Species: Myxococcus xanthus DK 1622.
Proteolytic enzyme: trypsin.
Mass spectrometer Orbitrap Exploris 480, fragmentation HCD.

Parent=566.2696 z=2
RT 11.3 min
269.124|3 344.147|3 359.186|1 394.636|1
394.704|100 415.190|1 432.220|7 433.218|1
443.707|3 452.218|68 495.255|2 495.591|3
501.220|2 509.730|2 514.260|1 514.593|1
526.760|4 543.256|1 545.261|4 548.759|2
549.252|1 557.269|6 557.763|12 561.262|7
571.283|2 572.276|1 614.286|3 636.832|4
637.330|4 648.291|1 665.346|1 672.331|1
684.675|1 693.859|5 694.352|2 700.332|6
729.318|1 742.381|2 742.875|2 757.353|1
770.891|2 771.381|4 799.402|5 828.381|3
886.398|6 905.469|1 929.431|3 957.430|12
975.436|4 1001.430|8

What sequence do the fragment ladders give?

The precursor m/z of 566.2696 at charge 2+ translates to a neutral mass of 1130.525 Da.

b series from the N-terminal end, starting value H+ (1.007):
b? 344.147: +343.140 = a stretch of undetermined residues
b? 415.190: +71.043 = A
b? 571.283: +156.093 = R
b? 700.332: +129.049 = E
b? 757.353: +57.021 = G
b? 828.381: +71.028 = A
b? 957.430: +129.049 = E
What remains between the final b ion and the whole peptide (MH+, less water)? 156.09 = R

Sequence with mass gaps: <gap 343.140>AREGAER.

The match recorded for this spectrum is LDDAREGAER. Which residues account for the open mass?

LDD accounts for the 343.140 gap (calc. 343.138).
Calculated mass 1130.532 Da; observed 1130.525 Da.

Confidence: strong, 90%
Marked peaks:
| m/z | ion |
|---|---|
| 344.147 | b3+ |
| 359.186 | y6++ |
| 394.704 | y7++ |
| 415.190 | b4+ |
| 432.220 | y4+ |
| 443.707 | y8-NH3++ |
| 452.218 | y8++ |
| 501.220 | y9-NH3++ |
| 509.730 | y9++ |
| 543.256 | y5-H2O+ |
| 557.269 | parent-H2O++ |
| 557.763 | parent-NH3++ |
| 561.262 | y5+ |
| 571.283 | b5+ |
| 672.331 | a6+ |
| 700.332 | b6+ |
| 757.353 | b7+ |
| 771.381 | y7-NH3+ |
| 828.381 | b8+ |
| 886.398 | y8-NH3+ |
| 929.431 | a9+ |
| 957.430 | b9+ |
| 1001.430 | y9-NH3+ |